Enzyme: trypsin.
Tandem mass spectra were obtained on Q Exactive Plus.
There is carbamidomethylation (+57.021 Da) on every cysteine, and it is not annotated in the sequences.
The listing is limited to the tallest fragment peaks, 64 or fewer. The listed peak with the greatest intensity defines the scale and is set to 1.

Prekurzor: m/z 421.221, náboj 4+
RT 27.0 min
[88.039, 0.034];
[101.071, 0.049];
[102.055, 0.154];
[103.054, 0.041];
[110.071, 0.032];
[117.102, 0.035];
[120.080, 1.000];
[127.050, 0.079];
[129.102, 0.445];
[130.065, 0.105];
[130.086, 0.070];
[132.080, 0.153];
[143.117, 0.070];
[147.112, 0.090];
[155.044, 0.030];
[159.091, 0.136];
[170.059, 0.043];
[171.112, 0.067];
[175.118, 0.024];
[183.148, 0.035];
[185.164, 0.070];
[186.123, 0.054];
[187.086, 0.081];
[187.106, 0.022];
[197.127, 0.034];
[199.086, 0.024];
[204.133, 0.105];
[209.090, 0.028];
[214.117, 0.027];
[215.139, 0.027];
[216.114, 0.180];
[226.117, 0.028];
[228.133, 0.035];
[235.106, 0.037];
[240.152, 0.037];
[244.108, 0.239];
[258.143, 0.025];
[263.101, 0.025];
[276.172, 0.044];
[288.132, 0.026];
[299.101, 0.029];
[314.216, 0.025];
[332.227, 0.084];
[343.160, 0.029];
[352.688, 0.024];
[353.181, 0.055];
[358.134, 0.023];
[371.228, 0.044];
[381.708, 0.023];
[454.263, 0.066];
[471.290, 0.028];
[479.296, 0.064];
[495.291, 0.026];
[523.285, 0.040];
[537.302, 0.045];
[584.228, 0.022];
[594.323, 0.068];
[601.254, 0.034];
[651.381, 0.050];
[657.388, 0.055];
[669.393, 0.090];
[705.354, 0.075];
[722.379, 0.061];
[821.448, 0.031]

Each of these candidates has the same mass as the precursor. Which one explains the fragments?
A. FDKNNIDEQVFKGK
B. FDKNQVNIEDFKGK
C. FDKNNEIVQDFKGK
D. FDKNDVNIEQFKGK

Option: C; peptide: FDKNNEIVQDFKGK. Series b and y, matched ions: 6 for A, 7 for B, 9 for C and 6 for D.

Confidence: 99%
Peak labels:
ion	m/z
Imm-F	120.080
y1-H2O	129.102
Imm-E	102.055
y2	204.133
y1	147.112
y3	332.227
y6-NH3	705.354
y1-NH3	130.086
y5	594.323
y4	479.296
y6	722.379
y6-NH3(2+)	353.181
y2-H2O	186.123
Imm-Q	101.071
y9-H2O(2+)	523.285
a2	235.106
y4(2+)	240.152
Imm-D	88.039
y7	821.448
int VQD	343.160
b2	263.101
y3-H2O	314.216
y6-H2O(2+)	352.688
int NNE	358.134
y2-NH3	187.106